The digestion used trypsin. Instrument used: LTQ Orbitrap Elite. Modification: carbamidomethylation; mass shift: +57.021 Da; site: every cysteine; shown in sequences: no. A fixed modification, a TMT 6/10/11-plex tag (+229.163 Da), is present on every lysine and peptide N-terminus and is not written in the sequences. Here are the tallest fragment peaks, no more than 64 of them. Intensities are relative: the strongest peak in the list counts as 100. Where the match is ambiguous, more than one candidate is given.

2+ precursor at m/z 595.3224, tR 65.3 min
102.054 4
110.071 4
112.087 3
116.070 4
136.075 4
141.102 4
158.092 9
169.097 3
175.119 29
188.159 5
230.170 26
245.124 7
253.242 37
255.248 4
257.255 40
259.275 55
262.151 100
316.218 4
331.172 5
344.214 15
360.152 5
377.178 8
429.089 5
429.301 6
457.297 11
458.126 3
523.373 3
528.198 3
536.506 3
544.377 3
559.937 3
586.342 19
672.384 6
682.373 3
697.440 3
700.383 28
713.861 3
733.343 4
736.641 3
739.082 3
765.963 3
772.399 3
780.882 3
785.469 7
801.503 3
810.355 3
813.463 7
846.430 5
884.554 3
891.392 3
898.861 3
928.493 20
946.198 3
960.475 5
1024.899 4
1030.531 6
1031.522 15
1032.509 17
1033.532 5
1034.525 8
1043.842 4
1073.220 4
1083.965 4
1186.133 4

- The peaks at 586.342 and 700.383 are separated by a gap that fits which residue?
  Spacing 114.041 -> asparagine (N), residue mass 114.043.

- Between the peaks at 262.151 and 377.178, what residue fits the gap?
  The two peaks differ by 115.027; this matches asparagine (N) with deamidation, residue mass 115.027.

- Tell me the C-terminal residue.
  Arginine, i.e. R.

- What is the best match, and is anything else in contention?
  1. NIENIN[Deamidated]SR: 0.99

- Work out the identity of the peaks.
  m/z 175.119: y1
m/z 262.151: y2
m/z 377.178: y3
m/z 733.343: y6
m/z 846.430: y7
m/z 344.214: b1
m/z 457.297: b2
m/z 586.342: b3
m/z 700.383: b4
m/z 813.463: b5
m/z 928.493: b6
m/z 158.092: y1-NH3
m/z 245.124: y2-NH3
m/z 360.152: y3-NH3
m/z 682.373: b4-H2O
m/z 316.218: a1
m/z 429.301: a2
m/z 672.384: a4
m/z 785.469: a5
m/z 102.054: E immonium
m/z 112.087: R-NH3 immonium
m/z 230.170: tag ion

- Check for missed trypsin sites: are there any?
  Zero missed sites.

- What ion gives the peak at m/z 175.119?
  m/z 175.119 represents y1, namely the last residue (R), charge 1+.

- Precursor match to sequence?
  m/z calculated: 595.3224. Resulting error: +0.1 ppm.

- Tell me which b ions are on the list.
  b1, b2, b3, b4, b5 and b6.